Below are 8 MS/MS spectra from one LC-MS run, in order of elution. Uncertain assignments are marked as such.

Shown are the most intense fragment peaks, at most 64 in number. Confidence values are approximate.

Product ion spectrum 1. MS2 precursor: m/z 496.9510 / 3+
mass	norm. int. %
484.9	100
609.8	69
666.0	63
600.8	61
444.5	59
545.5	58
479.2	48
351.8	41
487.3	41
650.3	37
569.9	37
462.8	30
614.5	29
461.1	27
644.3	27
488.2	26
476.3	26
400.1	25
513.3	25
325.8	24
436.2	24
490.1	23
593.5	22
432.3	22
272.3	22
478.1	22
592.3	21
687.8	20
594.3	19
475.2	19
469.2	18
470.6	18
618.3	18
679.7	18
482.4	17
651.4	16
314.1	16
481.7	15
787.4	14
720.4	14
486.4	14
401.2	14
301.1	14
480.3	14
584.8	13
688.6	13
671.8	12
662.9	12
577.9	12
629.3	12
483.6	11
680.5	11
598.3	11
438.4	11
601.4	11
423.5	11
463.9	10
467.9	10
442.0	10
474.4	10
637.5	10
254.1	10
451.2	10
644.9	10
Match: GTIQSKDAGK[Carbamidomethyl]VTVK
Chance of being right: 0.15
Next best: GTIQSK[Carbamidomethyl]DAGKVTVK (0.10); GTIQSKD[Carbamidomethyl]AGKVTVK (0.10)
Annotation (first sequence):
m/z 609.8: y11^2
m/z 666.0: y12^2
m/z 444.5: y12^3
m/z 545.5: y10^2
m/z 487.3: b5
m/z 400.1: b4
m/z 272.3: b3
m/z 671.8: b13^2
m/z 254.1: b3-H2O or y7^3

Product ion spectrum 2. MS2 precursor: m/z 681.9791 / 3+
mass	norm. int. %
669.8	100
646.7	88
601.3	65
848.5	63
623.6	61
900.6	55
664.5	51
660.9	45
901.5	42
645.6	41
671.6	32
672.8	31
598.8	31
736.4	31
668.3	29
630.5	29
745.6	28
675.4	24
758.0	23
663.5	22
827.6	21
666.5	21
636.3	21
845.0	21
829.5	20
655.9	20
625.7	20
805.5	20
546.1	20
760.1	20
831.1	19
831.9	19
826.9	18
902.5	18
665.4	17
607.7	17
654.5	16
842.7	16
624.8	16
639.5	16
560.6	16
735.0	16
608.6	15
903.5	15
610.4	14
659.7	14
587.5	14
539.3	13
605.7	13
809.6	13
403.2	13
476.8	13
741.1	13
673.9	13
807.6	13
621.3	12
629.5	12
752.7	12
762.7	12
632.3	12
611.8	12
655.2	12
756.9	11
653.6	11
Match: ELFYEDRHFHEGC[Carbamidomethyl]FR at M+2
Chance of being right: 0.90
Modifications: carbamidomethylation on C13
Source protein: Four and a half LIM domains protein 3 (Fhl3, Q9R059)
Protein positions: 53-67
Taxon: Mus musculus
Order not shown by the fragments: E1-L2, E5-H8, G12-R15
Annotation:
m/z 623.6: y9^2 or b14^3
m/z 900.6: y13^2
m/z 668.3: y5
m/z 745.6: y11^2
m/z 805.5: y6
m/z 826.9: y12^2
m/z 539.3: y4
m/z 476.8: y7^2

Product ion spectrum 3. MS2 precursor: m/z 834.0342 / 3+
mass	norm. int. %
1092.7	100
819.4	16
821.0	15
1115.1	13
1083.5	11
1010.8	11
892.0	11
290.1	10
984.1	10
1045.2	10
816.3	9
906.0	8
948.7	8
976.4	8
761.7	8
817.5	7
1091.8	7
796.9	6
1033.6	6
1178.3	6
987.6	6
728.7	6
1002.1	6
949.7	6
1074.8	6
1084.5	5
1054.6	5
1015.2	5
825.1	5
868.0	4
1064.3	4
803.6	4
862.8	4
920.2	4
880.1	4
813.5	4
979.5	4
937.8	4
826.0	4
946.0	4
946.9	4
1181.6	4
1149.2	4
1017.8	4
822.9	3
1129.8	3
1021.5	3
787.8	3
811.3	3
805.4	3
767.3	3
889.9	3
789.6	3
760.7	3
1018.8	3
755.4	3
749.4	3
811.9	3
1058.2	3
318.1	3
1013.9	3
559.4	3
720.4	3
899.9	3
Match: [Carbamidomethyl]-FIYENHPDVFSDSSMDHFQK
Chance of being right: 0.35
Annotation:
m/z 1010.8: y17^2
m/z 290.1: a2
m/z 979.5: y8
m/z 946.0: y16^2
m/z 1181.6: y10
m/z 805.4: y6
m/z 318.1: b2
m/z 559.4: y4

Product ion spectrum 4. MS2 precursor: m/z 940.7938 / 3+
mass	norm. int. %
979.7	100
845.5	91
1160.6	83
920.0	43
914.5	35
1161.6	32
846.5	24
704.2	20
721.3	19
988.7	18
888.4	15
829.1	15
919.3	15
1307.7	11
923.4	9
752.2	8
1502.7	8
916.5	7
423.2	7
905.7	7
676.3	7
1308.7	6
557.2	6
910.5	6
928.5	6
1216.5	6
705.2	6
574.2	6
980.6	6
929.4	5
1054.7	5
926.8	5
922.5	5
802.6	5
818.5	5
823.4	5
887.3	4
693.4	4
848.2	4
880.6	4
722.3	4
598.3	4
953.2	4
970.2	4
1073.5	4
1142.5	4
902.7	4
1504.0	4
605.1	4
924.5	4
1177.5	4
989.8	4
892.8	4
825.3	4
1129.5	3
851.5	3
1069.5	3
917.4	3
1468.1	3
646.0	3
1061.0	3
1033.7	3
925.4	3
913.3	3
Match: ATN[Deamidated]GSGQATSTAELLVTAETAPPNFSQR
Chance of being right: 0.70
Next best: ATNGSGQ[Deamidated]ATSTAELLVTAETAPPNFSQR (0.05)
Annotation (first sequence):
m/z 979.7: b21-H2O^2
m/z 845.5: y7
m/z 1160.6: b13-NH3
m/z 1161.6: b13-NH3 13C
m/z 846.5: y7 13C
m/z 988.7: b21^2
m/z 829.1: b18-H2O^2
m/z 1502.7: b16
m/z 916.5: y8
m/z 922.5: y17^2
m/z 802.6: b17^2
m/z 887.3: y16^2
m/z 1142.5: b24^2
m/z 1177.5: b13
m/z 1129.5: y10-NH3
m/z 917.4: y8 13C
m/z 646.0: b14^2

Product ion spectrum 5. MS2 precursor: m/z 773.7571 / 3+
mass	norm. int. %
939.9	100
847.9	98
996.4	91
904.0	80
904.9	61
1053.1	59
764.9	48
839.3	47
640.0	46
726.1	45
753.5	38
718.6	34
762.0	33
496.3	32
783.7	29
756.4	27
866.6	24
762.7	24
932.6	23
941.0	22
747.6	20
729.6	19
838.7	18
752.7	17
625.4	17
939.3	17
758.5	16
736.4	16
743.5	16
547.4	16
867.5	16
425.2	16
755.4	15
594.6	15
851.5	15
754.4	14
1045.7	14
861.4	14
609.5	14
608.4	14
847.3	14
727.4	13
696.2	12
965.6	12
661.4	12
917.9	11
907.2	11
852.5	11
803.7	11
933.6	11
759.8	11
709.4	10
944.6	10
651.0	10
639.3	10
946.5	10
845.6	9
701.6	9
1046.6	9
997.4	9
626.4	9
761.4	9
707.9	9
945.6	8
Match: QSILAIQN[Deamidated]EVEKVIQSYSIR
Chance of being right: 0.60
Next best: QSILAIQ[Deamidated]NEVEKVIQSYSIR (0.35)
Source protein: Alpha-actinin-2 (Actn2, Q9JI91)
Protein positions: 573-592
Taxon: Mus musculus
Annotation (first sequence):
m/z 939.9: y16^2
m/z 847.9: y14^2 or b15^2
m/z 996.4: y17^2
m/z 904.0: y15^2
m/z 726.1: y12^2
m/z 753.5: y6
m/z 718.6: b13-H2O^2
m/z 783.7: y13^2
m/z 866.6: y7
m/z 625.4: y5
m/z 867.5: y7 13C
m/z 851.5: b8-H2O
m/z 609.5: b6-NH3
m/z 608.4: b6-H2O or y5-NH3
m/z 727.4: b13^2
m/z 965.6: y8
m/z 661.4: y11^2

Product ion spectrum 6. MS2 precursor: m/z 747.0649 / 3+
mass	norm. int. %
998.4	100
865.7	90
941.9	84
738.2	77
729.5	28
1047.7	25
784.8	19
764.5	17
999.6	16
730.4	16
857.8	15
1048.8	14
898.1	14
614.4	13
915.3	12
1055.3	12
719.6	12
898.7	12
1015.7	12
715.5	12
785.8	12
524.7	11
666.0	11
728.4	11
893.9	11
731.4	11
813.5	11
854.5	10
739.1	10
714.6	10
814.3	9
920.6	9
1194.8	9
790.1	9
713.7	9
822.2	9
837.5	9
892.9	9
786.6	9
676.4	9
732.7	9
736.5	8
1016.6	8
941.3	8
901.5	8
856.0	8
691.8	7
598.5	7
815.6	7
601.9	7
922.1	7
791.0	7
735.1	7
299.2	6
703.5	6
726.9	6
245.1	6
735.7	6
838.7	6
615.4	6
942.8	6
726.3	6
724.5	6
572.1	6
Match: MLISSED[Carbamidomethyl]VLHSWAVPSLGLK
Chance of being right: 0.45
Next best: MLISSEDVLH[Carbamidomethyl]SWAVPSLGLK (0.20); MLISSE[Carbamidomethyl]DVLHSWAVPSLGLK (0.10)
Annotation (first sequence):
m/z 998.4: y18^2
m/z 941.9: y17^2
m/z 898.1: y16^2
m/z 614.4: y6
m/z 719.6: b12-H2O^2
m/z 666.0: y18^3
m/z 728.4: b12^2
m/z 813.5: b14^2
m/z 854.5: y15^2
m/z 1194.8: y11
m/z 790.1: y14^2
m/z 713.7: y7
m/z 299.2: y3-H2O
m/z 245.1: b2
m/z 615.4: y6 13C

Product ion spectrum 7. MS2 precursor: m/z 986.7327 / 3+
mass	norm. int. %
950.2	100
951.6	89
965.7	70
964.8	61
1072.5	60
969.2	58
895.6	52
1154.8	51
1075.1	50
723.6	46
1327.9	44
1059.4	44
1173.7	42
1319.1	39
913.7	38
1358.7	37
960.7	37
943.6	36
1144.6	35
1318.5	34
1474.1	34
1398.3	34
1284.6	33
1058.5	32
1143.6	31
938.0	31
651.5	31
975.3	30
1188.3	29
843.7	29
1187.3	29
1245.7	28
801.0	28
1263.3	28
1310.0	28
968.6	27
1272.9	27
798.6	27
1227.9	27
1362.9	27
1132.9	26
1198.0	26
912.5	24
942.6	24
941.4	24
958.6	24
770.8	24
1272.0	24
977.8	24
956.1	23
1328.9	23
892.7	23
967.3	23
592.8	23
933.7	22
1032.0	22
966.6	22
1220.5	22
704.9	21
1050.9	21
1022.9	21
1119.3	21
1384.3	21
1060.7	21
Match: GTGGDS[Phospho]GPEEDYLSLGAEAC[Carbamidomethyl]NFMQSSAK
Chance of being right: 0.55
Next best: GT[Phospho]GGDSGPEEDYLSLGAEAC[Carbamidomethyl]NFMQSSAK (0.25); GTGGDSGPEEDY[Phospho]LSLGAEAC[Carbamidomethyl]NFMQSSAK (0.05)
Source protein: Synaptopodin-2 (Synpo2, Q91YE8)
Protein positions: 714-741
Taxon: Mus musculus
Annotation (first sequence):
m/z 1072.5: y9
m/z 1154.8: b22^2
m/z 723.6: b14^2
m/z 1327.9: b25^2
m/z 1358.7: b13
m/z 1143.6: y10
m/z 651.5: y6
m/z 975.3: b20-H3PO4^2
m/z 1245.7: b12
m/z 801.0: y15^2
m/z 798.6: y7
m/z 912.5: y8
m/z 967.3: b10
m/z 1032.0: b21-H3PO4^2

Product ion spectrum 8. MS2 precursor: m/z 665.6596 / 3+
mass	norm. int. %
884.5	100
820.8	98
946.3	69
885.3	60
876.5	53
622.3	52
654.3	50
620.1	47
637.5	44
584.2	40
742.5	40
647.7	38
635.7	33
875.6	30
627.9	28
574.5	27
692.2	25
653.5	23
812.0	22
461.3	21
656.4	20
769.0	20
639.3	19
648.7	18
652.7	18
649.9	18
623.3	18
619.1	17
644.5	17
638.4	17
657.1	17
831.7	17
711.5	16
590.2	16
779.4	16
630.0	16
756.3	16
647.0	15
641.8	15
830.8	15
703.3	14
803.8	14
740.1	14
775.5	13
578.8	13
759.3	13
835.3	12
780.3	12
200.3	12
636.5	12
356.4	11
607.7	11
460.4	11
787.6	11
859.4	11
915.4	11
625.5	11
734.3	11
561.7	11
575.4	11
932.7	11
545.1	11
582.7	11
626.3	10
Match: NLQQEISDLTEQIAEGGK plus a sodium ion in place of a proton (+21.982 Da), site not determined
Chance of being right: 0.90
Annotation:
m/z 884.5: y16^2
m/z 820.8: y15^2
m/z 647.7: b11^2
m/z 635.7: b5
m/z 574.5: y6
m/z 461.3: y5
m/z 831.7: y8
m/z 711.5: b12^2
m/z 803.8: b14^2
m/z 200.3: a2
m/z 636.5: b5 13C
m/z 356.4: b3
m/z 575.4: y6 13C

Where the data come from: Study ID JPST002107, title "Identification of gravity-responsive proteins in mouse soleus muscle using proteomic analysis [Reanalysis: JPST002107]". Sample from Mus musculus. The sample: strain: C57BL/6J; material: soleus muscle; treatment: hypergravity. The protease used was trypsin. Spectra from LTQ Orbitrap Elite. Low-resolution MS/MS; allow 0.5 m/z on fragment masses.